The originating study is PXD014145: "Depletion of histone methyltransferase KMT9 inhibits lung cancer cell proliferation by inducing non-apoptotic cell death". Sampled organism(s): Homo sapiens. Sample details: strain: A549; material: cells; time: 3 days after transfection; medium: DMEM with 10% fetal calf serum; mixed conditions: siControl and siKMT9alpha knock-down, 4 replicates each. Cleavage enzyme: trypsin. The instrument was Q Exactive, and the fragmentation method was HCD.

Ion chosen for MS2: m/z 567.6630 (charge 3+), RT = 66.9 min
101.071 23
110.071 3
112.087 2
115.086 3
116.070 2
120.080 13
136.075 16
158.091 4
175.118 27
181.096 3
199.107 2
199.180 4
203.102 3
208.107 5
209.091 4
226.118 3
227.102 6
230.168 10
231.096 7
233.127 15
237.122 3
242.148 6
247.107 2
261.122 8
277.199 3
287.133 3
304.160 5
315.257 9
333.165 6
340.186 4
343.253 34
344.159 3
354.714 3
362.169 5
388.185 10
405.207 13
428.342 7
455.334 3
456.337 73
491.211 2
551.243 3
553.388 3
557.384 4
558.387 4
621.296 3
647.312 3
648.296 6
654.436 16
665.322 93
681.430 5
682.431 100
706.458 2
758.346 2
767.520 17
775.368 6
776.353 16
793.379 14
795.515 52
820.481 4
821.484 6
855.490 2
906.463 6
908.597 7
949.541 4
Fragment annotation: 101.07 = imm Q, 112.09 = imm R-NH3, 136.08 = imm Y, 158.09 = y1-NH3, 175.12 = y1, 199.11 = int(PE-CO), 203.10 = int(TE-CO), 209.09 = int(PE-H2O), 226.12 = int(QP), 227.10 = int(PE), 230.17 = intact tag, 231.10 = int(TE), 233.13 = int(PY-CO), 242.15 = int(LQ), 261.12 = int(PY), 287.13 = y2-NH3, 304.16 = y2, 315.26 = a1, 333.17 = y5²⁺, 340.19 = int(LPE), 343.25 = b1, 344.16 = int(PYT-H2O), 362.17 = int(PYT), 388.19 = y3-NH3, 405.21 = y3, 428.34 = a2, 456.34 = b2, 491.21 = int(PYTE), 551.24 = y4-NH3, 553.39 = b3, 647.31 = y5-H2O, 648.30 = y5-NH3, 654.44 = a4, 665.32 = y5, 682.43 = b4, 767.52 = a5, 775.37 = y6-H2O, 776.35 = y6-NH3, 793.38 = y6, 795.52 = b5, 906.46 = y7, 908.60 = b6
Sequence: (tmt)-LLPELLQPYTER
Chance of being right: 0.99
Modifications: a TMT 6/10/11-plex tag on the N-terminus
Monoisotopic mass: 1699.9712 Da
Explained intensity: 89%
From protein: Bifunctional coenzyme A synthase (COASY, Q13057)
Protein positions: 236-247
Stretches of unproven order: P8-Y9